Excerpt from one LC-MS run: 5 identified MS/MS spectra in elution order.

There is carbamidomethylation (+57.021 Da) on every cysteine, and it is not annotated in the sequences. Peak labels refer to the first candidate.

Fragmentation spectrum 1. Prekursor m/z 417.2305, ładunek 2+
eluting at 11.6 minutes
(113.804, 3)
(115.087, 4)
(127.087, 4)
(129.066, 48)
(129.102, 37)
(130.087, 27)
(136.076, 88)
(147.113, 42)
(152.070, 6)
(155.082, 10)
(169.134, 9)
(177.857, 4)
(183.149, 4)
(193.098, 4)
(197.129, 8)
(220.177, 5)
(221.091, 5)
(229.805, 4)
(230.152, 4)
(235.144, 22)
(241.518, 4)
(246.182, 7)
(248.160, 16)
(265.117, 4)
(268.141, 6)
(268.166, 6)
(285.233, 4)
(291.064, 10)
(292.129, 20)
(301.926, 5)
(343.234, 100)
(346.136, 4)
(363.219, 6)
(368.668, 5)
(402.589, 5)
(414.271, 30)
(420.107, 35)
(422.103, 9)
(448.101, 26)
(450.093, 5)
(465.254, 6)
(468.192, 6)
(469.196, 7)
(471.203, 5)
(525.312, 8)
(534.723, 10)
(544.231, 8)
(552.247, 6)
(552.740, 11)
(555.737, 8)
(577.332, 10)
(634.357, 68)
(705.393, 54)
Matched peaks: 147.113 [y1 +K], 246.182 [y2 +V], 343.234 [y3 +P], 414.271 [y4 +A], 577.332 [y5 +Y], 634.357 [y6 +G], 705.393 [y7 +A], 129.066 [b2 +GA], 129.102 [y1-H2O], 130.087 [y1-NH3], 169.134 [PV-CO internal], 193.098 [GY-CO internal], 197.129 [PV internal], 221.091 [GY internal], 268.166 [APV internal], 292.129 [AGY internal], 136.076 [Y immonium]
Peptide call: GAAGYAPVK
Probability correct: 0.99
Alternative assignments: -
Modifications: none
Monoisotopic mass: 832.4443 Da
Error: +2.6 ppm
Explained intensity: 66%
Source protein: Collagen alpha-2(VIII) chain (COL8A2, P25067)
Protein positions: 34-42
Residues the ladder does not order: G1-A2

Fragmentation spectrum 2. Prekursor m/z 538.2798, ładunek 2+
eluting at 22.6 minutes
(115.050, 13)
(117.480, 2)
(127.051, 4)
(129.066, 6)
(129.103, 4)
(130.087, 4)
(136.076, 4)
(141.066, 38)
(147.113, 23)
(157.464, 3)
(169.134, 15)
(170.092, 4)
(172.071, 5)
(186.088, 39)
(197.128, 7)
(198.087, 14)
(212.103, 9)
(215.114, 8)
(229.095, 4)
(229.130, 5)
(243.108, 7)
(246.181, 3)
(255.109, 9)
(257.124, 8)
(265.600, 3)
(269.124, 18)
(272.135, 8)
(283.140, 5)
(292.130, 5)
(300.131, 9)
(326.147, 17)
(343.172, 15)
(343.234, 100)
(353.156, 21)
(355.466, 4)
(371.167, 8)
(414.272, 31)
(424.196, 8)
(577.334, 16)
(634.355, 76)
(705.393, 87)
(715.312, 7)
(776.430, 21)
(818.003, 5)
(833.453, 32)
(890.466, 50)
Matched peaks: 147.113 [y1 +K], 246.181 [y2 +V], 343.234 [y3 +P], 414.272 [y4 +A], 577.334 [y5 +Y], 634.355 [y6 +G], 705.393 [y7 +A], 776.430 [y8 +A], 833.453 [y9 +G], 890.466 [y10 +G], 115.050 [b2 +GG], 186.088 [b3 +A], 243.108 [b4 +G], 300.131 [b5 +G], 371.167 [b6 +A], 129.103 [y1-H2O], 130.087 [y1-NH3], 353.156 [b6-H2O], 424.196 [b7-H2O], 715.312 [b10-H2O], 215.114 [a4], 272.135 [a5], 343.172 [a6], 129.066 [GA internal], 169.134 [PV-CO internal], 197.128 [PV internal], 257.124 [AGGA internal], 292.130 [AGY internal], 136.076 [Y immonium]
Peptide call: GGAGGAAGYAPVK
Probability correct: 0.99
Alternative assignments: -
Modifications: none
Monoisotopic mass: 1074.5458 Da
Error: -0.7 ppm
Explained intensity: 81%
Source protein: Collagen alpha-2(VIII) chain (COL8A2, P25067)
Protein positions: 30-42
Residues the ladder does not order: none

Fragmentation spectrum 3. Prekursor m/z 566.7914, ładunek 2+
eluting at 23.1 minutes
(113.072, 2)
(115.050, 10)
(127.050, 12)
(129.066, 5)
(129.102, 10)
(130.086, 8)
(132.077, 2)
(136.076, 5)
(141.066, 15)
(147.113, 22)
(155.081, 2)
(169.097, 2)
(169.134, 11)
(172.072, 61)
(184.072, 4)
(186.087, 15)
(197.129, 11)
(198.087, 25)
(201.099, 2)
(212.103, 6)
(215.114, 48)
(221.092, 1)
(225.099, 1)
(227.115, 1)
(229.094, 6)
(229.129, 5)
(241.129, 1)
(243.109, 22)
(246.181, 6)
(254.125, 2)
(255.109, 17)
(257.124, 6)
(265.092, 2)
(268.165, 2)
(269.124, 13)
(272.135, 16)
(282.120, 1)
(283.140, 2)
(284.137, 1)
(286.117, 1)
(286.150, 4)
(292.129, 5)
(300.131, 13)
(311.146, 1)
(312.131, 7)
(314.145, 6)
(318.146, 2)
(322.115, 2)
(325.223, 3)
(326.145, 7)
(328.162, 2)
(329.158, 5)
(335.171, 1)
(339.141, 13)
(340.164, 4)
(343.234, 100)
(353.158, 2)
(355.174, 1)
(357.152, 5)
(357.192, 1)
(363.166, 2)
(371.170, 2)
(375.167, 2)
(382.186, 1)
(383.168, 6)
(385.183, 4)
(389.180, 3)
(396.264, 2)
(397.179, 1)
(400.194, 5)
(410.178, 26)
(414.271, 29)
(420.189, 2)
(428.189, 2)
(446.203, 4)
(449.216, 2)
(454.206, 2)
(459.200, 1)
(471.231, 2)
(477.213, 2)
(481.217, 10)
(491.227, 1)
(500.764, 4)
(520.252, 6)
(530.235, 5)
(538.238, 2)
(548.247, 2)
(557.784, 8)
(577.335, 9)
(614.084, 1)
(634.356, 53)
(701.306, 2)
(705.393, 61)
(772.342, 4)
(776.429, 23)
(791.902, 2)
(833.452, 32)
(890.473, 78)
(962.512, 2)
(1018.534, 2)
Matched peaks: 147.113 [y1 +K], 246.181 [y2 +V], 343.234 [y3 +P], 414.271 [y4 +A], 577.335 [y5 +Y], 634.356 [y6 +G], 705.393 [y7 +A], 776.429 [y8 +A], 833.452 [y9 +G], 890.473 [y10 +G], 1018.534 [y12 +GA], 115.050 [b2 +GG], 172.072 [b3 +G], 243.109 [b4 +A], 300.131 [b5 +G], 357.152 [b6 +G], 428.189 [b7 +A], 129.102 [y1-H2O], 130.086 [y1-NH3], 325.223 [y3-H2O], 396.264 [y4-H2O], 225.099 [b4-H2O], 282.120 [b5-H2O], 339.141 [b6-H2O], 410.178 [b7-H2O], 481.217 [b8-H2O], 538.238 [b9-H2O], 701.306 [b10-H2O], 772.342 [b11-H2O], 215.114 [a4], 272.135 [a5], 329.158 [a6], 400.194 [a7], 557.784 [prec-H2O++], 129.066 [GA internal], 169.097 [AP internal], 169.134 [PV-CO internal], 186.087 [GGA internal], 197.129 [PV internal], 221.092 [GY internal], 257.124 [AGGA internal], 268.165 [APV internal], 292.129 [AGY internal], 363.166 [AAGY internal], 389.180 [GYAP internal], 136.076 [Y immonium]
Peptide call: GGGAGGAAGYAPVK
Probability correct: 0.99
Alternative assignments: -
Modifications: none
Monoisotopic mass: 1131.5673 Da
Error: +0.9 ppm
Explained intensity: 78%
Source protein: Collagen alpha-2(VIII) chain (COL8A2, P25067)
Protein positions: 29-42
Residues the ladder does not order: none

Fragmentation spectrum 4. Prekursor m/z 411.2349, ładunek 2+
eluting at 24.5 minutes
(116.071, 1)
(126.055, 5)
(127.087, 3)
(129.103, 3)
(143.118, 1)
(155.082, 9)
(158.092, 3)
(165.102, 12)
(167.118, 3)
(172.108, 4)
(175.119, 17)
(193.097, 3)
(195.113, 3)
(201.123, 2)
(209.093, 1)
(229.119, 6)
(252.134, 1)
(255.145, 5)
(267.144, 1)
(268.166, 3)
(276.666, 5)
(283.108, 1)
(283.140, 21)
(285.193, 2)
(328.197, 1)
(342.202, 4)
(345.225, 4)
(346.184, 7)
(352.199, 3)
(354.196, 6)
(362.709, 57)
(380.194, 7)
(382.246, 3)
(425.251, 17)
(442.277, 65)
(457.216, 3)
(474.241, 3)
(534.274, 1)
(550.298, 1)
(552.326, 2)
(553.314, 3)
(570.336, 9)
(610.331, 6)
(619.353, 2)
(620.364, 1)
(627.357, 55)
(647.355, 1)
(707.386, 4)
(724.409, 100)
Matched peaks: 175.119 [y1 +R], 345.225 [y3 +GL], 442.277 [y4 +P], 570.336 [y5 +Q], 627.357 [y6 +G], 724.409 [y7 +P], 362.709 [y7++], 195.113 [b2 +PP], 252.134 [b3 +G], 380.194 [b4 +Q], 647.355 [b7 +PGL], 158.092 [y1-NH3], 328.197 [y3-NH3], 425.251 [y4-NH3], 553.314 [y5-NH3], 610.331 [y6-NH3], 707.386 [y7-NH3], 354.196 [y7-NH3++], 167.118 [a2], 352.199 [a4], 619.353 [a7], 127.087 [PG-CO internal], 155.082 [PG internal], 268.166 [PGL internal], 283.140 [PGQ internal], 550.298 [PGQPGL internal]
Peptide call: PPGQPGLR
Probability correct: 0.90
Alternative assignments: PPGQPGIR (0.05)
Modifications: none
Monoisotopic mass: 820.4555 Da
Error: -0.4 ppm
Explained intensity: 84%
Residues the ladder does not order: G6-L7

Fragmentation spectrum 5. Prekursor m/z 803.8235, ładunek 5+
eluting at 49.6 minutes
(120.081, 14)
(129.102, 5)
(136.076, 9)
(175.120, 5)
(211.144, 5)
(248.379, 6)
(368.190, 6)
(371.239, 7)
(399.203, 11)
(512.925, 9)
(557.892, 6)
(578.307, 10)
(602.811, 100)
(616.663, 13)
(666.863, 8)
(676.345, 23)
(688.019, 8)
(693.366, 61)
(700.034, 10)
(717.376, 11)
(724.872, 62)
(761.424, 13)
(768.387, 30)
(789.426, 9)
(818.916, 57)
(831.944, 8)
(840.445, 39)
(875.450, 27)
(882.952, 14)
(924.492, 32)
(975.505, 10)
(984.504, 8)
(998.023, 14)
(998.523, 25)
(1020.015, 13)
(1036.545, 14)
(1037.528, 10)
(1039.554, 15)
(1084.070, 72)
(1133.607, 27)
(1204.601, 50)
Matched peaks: 175.120 [y1 +R], 761.424 [y6], 1204.601 [y11], 602.811 [y11++], 676.345 [y12++ +F], 724.872 [y13++ +P], 768.387 [y14++ +S], 818.916 [y15++ +T], 875.450 [y16++ +L], 371.239 [b4], 840.445 [b17++], 924.492 [b19++ +PA], 616.663 [b19+++], 998.023 [b20++ +F], 1084.070 [b22++ +TA], 1133.607 [b23++ +V], 831.944 [b17-NH3++], 1039.554 [b21-H2O++], 120.081 [F immonium], 998.523 [b20++ isotope]
Peptide call: KGGKPQFGLGELSAHATPAFTAVLTSPFPASGMPVKFDR
Probability correct: 0.90
Alternative assignments: -
Modifications: none
Monoisotopic mass: 4014.0826 Da
Error: -0.4 ppm
Explained intensity: 72%
Source protein: Collagen alpha-2(VIII) chain (COL8A2, P25067)
Protein positions: 558-596
Residues the ladder does not order: K1-K4, P5-T17, P18-A19, T21-A22, P29-M33, P34-D38

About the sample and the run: Source organism: Homo sapiens. The spectra were recorded with HCD fragmentation.